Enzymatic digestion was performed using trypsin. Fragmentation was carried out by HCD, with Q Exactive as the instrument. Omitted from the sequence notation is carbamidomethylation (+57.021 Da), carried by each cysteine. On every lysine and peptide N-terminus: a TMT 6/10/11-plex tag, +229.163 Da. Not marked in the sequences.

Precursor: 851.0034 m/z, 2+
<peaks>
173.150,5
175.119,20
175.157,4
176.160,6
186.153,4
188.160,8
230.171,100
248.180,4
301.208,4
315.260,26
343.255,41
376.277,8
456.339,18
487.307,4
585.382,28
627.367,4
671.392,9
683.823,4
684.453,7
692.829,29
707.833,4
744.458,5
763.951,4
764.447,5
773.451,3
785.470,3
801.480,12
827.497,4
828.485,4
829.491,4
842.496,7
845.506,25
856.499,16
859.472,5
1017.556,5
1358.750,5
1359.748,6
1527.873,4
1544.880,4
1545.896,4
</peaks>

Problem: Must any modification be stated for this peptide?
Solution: None.

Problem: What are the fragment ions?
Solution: y1 (175.119), y4 (744.458), y5 (845.506), y7 (1017.556), y10 (1358.750), b1 (343.255), b2 (456.339), b3 (585.382), b4 (684.453), b6 (856.499), b10++ (763.951), y5-H2O (827.497), y5-NH3 (828.485), a1 (315.260), precursor-NH3++ (842.496), internal-DTPK (671.392), whole tag (230.171), b10++ iso1 (764.447), y10 iso1 (1359.748)

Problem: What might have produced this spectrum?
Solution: IIEVGDTPKDR
Confidence: almost certain, 99%
Alternative assignments: none

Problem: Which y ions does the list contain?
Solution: y1, y4, y5, y7 and y10.

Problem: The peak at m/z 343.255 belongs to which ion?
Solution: m/z 343.255: b1, the first residue (I), charge 1+.